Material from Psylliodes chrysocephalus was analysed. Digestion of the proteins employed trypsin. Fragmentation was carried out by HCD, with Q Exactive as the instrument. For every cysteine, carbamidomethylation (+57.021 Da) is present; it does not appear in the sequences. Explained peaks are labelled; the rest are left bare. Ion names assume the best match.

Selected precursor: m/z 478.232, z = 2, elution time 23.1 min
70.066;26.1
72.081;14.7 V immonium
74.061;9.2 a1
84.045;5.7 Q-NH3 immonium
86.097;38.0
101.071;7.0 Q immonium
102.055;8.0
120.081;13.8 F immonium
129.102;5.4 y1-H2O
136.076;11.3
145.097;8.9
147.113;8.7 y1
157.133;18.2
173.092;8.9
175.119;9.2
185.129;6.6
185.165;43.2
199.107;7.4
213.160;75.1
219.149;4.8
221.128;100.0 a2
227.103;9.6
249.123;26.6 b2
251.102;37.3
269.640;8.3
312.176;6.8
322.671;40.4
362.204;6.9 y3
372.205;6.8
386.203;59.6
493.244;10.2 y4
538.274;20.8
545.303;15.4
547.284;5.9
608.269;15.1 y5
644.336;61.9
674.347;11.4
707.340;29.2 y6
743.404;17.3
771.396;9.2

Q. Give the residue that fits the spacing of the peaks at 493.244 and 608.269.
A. Between the peaks lies a gap of 115.025, matching aspartate (D), for which the residue mass is 115.027.

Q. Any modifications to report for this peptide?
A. No, none to report.

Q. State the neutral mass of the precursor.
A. From (m/z − 1.00728) × 2 we get 954.449 Da.

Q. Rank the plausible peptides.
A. TFVDMSQK
ID confidence: 99%

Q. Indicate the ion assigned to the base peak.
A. What appears at m/z 221.128 is a2, namely the first 2 residues (TF), charge 1+, minus CO.

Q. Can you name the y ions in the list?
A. y1, y3, y4, y5 and y6.

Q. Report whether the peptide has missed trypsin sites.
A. There are none.

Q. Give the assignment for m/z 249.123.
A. The ion b2 accounts for m/z 249.123: the first 2 residues (TF), charge 1+.